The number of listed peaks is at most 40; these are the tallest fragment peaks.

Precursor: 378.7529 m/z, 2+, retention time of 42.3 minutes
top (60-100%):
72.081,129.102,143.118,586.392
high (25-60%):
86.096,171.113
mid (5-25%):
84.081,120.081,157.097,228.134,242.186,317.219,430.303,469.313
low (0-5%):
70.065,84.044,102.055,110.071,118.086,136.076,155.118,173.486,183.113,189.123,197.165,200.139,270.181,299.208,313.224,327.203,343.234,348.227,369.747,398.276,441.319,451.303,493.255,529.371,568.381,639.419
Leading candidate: AVGVIKAV
Assignment confidence: medium
Other possibilities: AVGVLKAV - very low
Leucine and isoleucine cannot be told apart here.
Neutral mass: 755.491 Da
Explained peaks for the leading candidate: [(72.08, "immonium V"), (84.08, "immonium K-NH3"), (86.10, "immonium L/I"), (118.09, "y1"), (129.10, "int(VG-CO)"), (143.12, "a2"), (157.10, "int(VG)"), (171.11, "b2"), (189.12, "y2"), (200.14, "a3"), (228.13, "b3"), (242.19, "int(IK)"), (270.18, "int(GVI)"), (299.21, "y3-H2O"), (313.22, "int(IKA)"), (317.22, "y3"), (327.20, "b4"), (343.23, "y7++"), (369.75, "p-H2O++"), (398.28, "int(GVIK)"), (430.30, "y4"), (529.37, "y5"), (568.38, "b6"), (586.39, "y6"), (639.42, "b7")]

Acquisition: This sample is of Homo sapiens origin. Experimental condition: run type: fraction series; strain: SK-N-MC expressing HLA-A*02:01; material: cells; health: Ewing sarcoma; treatment: interferon gamma; dose: 100 IU/mL; time: 24 h; extract: HLA class I peptides (bb7.2 immunoprecipitation); fraction: 6. These peptides were analyzed without prior protease digestion. Note that the data were acquired on Orbitrap Fusion with HCD fragmentation.